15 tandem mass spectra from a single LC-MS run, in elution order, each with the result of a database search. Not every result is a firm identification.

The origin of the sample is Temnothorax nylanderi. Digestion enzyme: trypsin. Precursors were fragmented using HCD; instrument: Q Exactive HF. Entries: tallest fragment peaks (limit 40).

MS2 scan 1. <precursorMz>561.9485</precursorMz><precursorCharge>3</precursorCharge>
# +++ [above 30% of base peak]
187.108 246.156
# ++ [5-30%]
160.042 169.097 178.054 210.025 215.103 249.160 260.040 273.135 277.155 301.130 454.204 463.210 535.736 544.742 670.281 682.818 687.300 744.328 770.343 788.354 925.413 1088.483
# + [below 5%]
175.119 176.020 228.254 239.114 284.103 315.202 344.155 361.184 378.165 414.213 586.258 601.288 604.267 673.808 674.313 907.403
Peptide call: SQQERDYVLNQFR isolated at M+1 (30%); or something else (70%)
Annotation:
mz,ion
175.119,y1+
344.155,b3+
454.204,b7++
744.328,b6+
907.403,b7+

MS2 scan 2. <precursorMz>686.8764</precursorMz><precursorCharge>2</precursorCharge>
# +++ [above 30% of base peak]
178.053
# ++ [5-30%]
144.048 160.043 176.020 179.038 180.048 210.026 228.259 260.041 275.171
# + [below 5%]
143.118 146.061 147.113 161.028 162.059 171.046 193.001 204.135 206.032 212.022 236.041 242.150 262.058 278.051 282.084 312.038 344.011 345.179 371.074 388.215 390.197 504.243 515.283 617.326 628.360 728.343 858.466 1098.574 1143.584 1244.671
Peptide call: unknown

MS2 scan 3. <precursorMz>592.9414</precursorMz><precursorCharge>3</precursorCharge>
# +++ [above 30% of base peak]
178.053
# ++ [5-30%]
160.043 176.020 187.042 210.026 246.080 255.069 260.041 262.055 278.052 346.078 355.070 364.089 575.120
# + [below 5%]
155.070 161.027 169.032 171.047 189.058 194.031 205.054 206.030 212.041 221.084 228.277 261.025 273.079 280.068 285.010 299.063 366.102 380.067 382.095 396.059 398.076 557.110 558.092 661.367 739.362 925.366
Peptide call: (+57.02)-GEHTEAEGGIYDISNK (15%); or GEH(+57.02)TEAEGGIYDISNK (15%); or something else (70%)
The peaks do not settle the modification site.
Annotation (top candidate):
mz,ion
739.362,y6+
925.366,b9+

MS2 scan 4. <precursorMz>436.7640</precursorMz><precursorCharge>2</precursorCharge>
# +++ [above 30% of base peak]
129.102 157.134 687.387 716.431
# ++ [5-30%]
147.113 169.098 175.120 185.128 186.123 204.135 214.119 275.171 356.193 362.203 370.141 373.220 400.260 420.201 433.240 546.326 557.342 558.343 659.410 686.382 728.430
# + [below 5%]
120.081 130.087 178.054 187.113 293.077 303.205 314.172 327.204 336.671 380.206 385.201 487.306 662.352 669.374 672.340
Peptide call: (+57.02)-VGLLASGAK (85%); or something else (15%)
Annotation:
mz,ion
129.102,a1+
130.087,y1-NH3+
147.113,y1+
157.134,int(LA-CO)
185.128,int(LA)
186.123,a2+
214.119,b2+
275.171,y3+
327.204,b3+
362.203,y4+
433.240,y5+
546.326,y6+
659.410,y7+
716.431,y8+

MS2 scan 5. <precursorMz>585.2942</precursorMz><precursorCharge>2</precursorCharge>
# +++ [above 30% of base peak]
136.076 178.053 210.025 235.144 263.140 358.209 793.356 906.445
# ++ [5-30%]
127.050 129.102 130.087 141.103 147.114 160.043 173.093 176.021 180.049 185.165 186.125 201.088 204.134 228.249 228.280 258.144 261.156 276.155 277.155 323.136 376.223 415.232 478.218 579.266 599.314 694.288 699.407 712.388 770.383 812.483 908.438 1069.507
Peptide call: VYLVDTSDEK isolated at M+1 (99%)
Annotation:
mz,ion
129.102,y1-H2O+
130.087,y1-NH3+
136.076,Imm-Y
147.114,y1+
235.144,a2+
258.144,y2-H2O+
263.140,b2+
276.155,y2+
277.155,int(YL)
358.209,b3-H2O+
376.223,b3+
478.218,y4+
579.266,y5+
694.288,y6+
793.356,y7+
906.445,y8+
1069.507,y9+

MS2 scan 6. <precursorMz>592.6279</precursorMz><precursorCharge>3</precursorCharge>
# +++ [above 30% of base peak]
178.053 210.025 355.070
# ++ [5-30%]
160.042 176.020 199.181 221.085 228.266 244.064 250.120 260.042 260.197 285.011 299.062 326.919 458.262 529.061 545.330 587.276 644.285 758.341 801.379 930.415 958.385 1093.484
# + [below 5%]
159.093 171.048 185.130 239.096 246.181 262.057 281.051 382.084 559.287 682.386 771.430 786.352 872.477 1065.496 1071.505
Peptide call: RDESVVDEYHGVEIK isolated at M+1 (99%)
Annotation:
mz,ion
260.197,y2+
545.330,y5+
559.287,a5+
587.276,b5+
644.285,b11++
682.386,y6+
758.341,b13++
801.379,b7+
930.415,b8+
1071.505,y9-H2O+
1093.484,b9+

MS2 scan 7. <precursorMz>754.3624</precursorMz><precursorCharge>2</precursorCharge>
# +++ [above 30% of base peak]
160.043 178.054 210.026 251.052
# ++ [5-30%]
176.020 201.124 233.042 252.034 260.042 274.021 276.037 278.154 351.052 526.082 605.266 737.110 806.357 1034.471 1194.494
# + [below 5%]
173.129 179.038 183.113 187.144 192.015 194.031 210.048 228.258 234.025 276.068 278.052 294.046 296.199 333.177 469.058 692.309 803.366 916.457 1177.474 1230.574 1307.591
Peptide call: (+57.02)-RFEDPTIQADMK (25%); or RFE(+57.02)DPTIQADMK (5%); or something else (70%)
The peaks do not settle the modification site.
Annotation (top candidate):
mz,ion
278.154,y2+
605.266,b4+
803.366,b6+
916.457,b7+
1230.574,b10+

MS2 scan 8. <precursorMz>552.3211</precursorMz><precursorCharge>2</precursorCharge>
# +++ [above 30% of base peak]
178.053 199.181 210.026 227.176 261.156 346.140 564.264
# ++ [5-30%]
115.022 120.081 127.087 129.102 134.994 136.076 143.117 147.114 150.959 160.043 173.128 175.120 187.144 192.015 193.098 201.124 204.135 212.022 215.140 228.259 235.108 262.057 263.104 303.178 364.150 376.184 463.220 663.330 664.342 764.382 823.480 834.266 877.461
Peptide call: IIITVTSD(+57.02)GK (70%); or something else (30%)
Annotation:
mz,ion
129.102,y1-H2O+
147.114,y1+
199.181,a2+
204.135,y2+
227.176,b2+
376.184,y3+
463.220,y4+
564.264,y5+
663.330,y6+
764.382,y7+
877.461,y8+

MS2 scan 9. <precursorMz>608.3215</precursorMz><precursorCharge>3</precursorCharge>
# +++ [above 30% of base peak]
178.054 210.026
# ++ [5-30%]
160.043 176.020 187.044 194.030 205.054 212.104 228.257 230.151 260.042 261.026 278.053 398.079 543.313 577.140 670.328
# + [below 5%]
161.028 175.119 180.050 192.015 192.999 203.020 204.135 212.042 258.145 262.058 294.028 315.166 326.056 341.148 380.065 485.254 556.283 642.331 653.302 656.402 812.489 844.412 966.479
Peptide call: RGDVGANPNEGVIPLEGK isolated at M+1 (90%)
Annotation:
mz,ion
204.135,y2+
315.166,y3-H2O+
485.254,b5+
543.313,y5+
556.283,b6+
642.331,a7+
653.302,b7-NH3+
656.402,y6+
670.328,b7+
812.489,y8+

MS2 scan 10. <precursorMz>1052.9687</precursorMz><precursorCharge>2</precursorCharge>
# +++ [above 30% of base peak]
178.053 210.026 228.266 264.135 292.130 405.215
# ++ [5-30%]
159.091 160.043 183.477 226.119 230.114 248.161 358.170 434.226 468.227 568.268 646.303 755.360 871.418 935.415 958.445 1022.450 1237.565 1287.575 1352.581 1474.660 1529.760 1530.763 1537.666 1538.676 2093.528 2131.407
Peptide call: (+57.02)-AYLYWNSQSPQM(+15.99)EGETK (40%); or something else (60%)
Annotation:
mz,ion
159.091,Imm-W
226.119,int(PQ)
248.161,y2+
264.135,a2+
292.130,b2+
405.215,b3+
434.226,y4+
646.303,y6-CH4SO+
871.418,y8-CH4SO+
935.415,y8+
958.445,y9-CH4SO+
1022.450,y9+
1537.666,y13+
1538.676,y13+ M+1

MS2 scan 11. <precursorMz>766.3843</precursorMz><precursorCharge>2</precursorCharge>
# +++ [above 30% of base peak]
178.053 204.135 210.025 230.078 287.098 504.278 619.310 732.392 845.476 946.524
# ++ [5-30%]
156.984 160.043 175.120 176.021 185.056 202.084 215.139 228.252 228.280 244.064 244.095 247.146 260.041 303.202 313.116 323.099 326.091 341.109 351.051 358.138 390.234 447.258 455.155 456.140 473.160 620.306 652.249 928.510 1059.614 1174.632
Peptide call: unassigned

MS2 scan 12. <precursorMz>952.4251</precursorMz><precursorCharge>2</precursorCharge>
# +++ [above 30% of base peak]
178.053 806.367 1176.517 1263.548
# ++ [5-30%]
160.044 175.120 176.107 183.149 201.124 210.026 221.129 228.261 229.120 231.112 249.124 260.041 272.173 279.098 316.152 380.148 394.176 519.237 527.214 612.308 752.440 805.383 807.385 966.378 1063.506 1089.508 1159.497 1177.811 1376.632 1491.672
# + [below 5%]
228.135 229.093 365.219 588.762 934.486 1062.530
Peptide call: FTYDLSPIC(+57.02)GTESC(+57.02)PR isolated at M+1 (99%)
Annotation:
mz,ion
175.120,y1+
201.124,int(LS)
221.129,a2+
229.120,int(DL)
231.112,b2-H2O+
249.124,b2+
272.173,y2+
279.098,int(YD)
316.152,int(DLS)
380.148,int(TYD)
394.176,b3-H2O+
519.237,y4+
527.214,b4+
588.762,y10++
806.367,b7-H2O+
966.378,y8+
1159.497,y10-NH3+
1176.517,y10+
1263.548,y11+
1376.632,y12+
1491.672,y13+

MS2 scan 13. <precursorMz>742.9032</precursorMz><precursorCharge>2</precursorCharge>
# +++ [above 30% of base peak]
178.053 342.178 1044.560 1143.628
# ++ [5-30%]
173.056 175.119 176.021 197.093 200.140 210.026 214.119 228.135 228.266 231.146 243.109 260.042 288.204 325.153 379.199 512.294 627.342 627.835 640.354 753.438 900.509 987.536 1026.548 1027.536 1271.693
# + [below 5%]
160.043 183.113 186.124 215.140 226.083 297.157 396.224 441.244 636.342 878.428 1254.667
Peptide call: VNQVGSFIQSHLR (99%)
Annotation:
mz,ion
175.119,y1+
186.124,a2+
197.093,b2-NH3+
200.140,int(QV-CO)
214.119,b2+
228.135,int(QV)
243.109,int(NQ)
288.204,y2+
325.153,b3-NH3+
342.178,b3+
441.244,b4+
512.294,y4+
627.342,y11-H2O++
627.835,y11-NH3++
636.342,y11++
640.354,y5+
753.438,y6+
900.509,y7+
987.536,y8+
1026.548,y9-H2O+
1027.536,y9-NH3+
1044.560,y9+
1143.628,y10+
1254.667,y11-NH3+
1271.693,y11+

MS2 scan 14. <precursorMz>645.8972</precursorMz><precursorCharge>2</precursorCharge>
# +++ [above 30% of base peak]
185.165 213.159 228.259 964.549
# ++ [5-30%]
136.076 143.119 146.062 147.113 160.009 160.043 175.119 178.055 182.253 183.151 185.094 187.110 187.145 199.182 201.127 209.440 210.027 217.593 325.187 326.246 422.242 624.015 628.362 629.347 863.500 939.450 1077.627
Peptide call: VLLTTVQIFQK isolated at M+1 (99%)
Annotation:
mz,ion
147.113,y1+
185.165,a2+
213.159,b2+
326.246,b3+
422.242,y3+
863.500,y7+
964.549,y8+
1077.627,y9+

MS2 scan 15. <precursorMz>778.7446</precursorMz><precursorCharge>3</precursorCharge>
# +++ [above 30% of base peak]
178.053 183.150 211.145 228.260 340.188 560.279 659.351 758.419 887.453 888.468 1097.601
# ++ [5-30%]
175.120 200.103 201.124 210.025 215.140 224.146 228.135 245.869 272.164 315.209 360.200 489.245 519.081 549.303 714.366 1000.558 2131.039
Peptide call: IGTLFTQAAGSSTPIEVVAENAR isolated at M+2 (90%)
Annotation:
mz,ion
175.120,y1+
183.150,int(PI-CO)
200.103,int(QA)
211.145,int(PI)
215.140,int(TL)
272.164,b3+
340.188,int(PIE)
360.200,y3+
489.245,y4+
549.303,y10++
560.279,y5+
659.351,y6+
758.419,y7+
1097.601,y10+